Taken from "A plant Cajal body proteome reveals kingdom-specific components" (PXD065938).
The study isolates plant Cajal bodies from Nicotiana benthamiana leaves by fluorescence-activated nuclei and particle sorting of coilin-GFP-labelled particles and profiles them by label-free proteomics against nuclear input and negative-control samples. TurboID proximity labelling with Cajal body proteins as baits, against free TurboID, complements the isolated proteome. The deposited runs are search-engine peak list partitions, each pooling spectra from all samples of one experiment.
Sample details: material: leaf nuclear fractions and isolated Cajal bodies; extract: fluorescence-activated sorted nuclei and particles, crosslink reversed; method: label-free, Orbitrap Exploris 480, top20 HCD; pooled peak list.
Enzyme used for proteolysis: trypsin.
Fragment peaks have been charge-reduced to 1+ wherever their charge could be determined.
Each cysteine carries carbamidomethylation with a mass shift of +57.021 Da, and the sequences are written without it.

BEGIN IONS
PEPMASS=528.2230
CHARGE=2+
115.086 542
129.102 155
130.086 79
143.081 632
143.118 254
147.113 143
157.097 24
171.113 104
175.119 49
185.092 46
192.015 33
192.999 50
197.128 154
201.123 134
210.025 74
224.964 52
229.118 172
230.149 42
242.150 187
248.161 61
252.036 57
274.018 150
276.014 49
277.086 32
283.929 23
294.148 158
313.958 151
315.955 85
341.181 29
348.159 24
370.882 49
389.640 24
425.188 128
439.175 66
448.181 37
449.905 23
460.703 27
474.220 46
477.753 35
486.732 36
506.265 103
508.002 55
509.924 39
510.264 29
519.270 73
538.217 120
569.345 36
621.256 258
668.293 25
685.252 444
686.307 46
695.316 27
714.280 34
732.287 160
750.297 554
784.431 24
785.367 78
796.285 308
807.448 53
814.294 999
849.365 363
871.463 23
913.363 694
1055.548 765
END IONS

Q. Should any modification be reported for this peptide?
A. Yes. Modification list: oxidation on M5 and oxidation on M8.

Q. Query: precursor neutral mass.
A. 1054.431 Da, from (m/z − 1.00728) × 2.

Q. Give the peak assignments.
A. 814.294 -> y6+ | 913.363 -> y7+ | 143.081 -> b2+ | 750.297 -> y6-CH4SO+ | 115.086 -> a2+ | 685.252 -> y5+ | 849.365 -> y7-CH4SO+ | 796.285 -> y6-H2O+ | 621.256 -> y5-CH4SO+ | 143.118 -> int AV-CO | 242.150 -> b3+ | 229.118 -> int VE | 294.148 -> y2+ | 129.102 -> y1-H2O+ | 147.113 -> y1+ | 201.123 -> int VE-CO | 538.217 -> y4+ | 171.113 -> int AV | 130.086 -> y1-NH3+ | 474.220 -> y4-CH4SO+ | 230.149 -> y2-CH4SO+ | 448.181 -> y7-H2O++ | 277.086 -> int EM[Oxidation]

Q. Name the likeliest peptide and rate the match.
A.
1. AAVEM[Oxidation]DEM[Oxidation]K	99%